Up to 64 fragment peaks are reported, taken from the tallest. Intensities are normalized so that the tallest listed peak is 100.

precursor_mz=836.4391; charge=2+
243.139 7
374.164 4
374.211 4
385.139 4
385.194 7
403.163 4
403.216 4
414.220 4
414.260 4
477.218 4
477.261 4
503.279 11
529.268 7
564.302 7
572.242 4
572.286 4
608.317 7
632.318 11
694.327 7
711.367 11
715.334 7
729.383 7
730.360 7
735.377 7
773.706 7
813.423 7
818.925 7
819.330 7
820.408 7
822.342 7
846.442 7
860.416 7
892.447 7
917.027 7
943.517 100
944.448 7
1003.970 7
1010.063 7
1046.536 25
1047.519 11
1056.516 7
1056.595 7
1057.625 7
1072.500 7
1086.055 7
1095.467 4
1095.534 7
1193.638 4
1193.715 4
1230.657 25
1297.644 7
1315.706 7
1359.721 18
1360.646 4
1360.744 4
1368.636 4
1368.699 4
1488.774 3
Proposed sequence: IAQESSLPTIEQDLK (90%)
Mods: none
Precursor error: -5.4 ppm
Measured neutral mass: 1670.864 Da
Explained peaks: y4 at 503.279 | y5 +E at 632.318 | y7 +TI at 846.442 | y8 +P at 943.517 | y9 +L at 1056.595 | y11 +SS at 1230.657 | y12 +E at 1359.721 | b5 at 529.268 | b7 +SL at 729.383 | b12 at 1297.644 | y13-18^2 at 735.377 | b7-18 at 711.367

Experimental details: Conditions of this sample: organism: Schwanniomyces etchellsii; strain: CECT 11406; material: yeast cells. The protease here was trypsin. MS/MS acquired on TripleTOF 6600+.